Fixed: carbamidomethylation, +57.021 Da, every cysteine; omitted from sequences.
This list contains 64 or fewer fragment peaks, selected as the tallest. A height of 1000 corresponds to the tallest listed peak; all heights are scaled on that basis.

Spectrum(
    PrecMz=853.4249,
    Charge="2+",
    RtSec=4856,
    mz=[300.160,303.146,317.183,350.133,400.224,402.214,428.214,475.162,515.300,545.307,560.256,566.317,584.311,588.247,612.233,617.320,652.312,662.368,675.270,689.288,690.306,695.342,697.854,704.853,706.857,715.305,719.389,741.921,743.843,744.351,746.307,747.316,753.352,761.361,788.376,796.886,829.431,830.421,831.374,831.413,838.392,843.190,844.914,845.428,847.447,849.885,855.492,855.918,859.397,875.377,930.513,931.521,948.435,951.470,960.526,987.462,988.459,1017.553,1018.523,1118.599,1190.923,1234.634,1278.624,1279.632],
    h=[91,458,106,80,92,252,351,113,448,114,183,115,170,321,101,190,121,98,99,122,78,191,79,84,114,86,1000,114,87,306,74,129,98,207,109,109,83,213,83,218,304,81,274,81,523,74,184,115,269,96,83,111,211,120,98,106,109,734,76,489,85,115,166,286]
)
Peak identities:
y2: 303.15
y3: 402.21
y4: 515.30
y5: 662.37
y6: 719.39
y7: 847.45
y8: 960.53
y9: 1017.55
y10: 1118.60
y11: 1278.62
y13^2+: 761.36
y14^2+: 796.89
b3: 300.16
b4: 428.21
b5: 588.25
b6: 689.29
b7: 746.31
b8: 859.40
b9: 987.46
y7-17: 830.42
y12-17^2+: 695.34
y14-17^2+: 788.38
prec-17^2+: 844.91
internal ADQC: 475.16
b9 iso1: 988.46
Sequence: IADQCTGLQGFLVFH
Estimated probability: 50%
Not ruled out: LADQCTGLQGFLVFH (confidence 50%)
Mass alone cannot separate the I and L versions.

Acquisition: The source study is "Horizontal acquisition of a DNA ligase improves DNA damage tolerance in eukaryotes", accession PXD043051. The material is from Adineta vaga. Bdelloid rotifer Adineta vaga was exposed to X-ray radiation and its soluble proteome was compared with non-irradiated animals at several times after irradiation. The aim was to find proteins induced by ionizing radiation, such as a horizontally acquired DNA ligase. Digestion: trypsin. MS used: timsTOF Pro.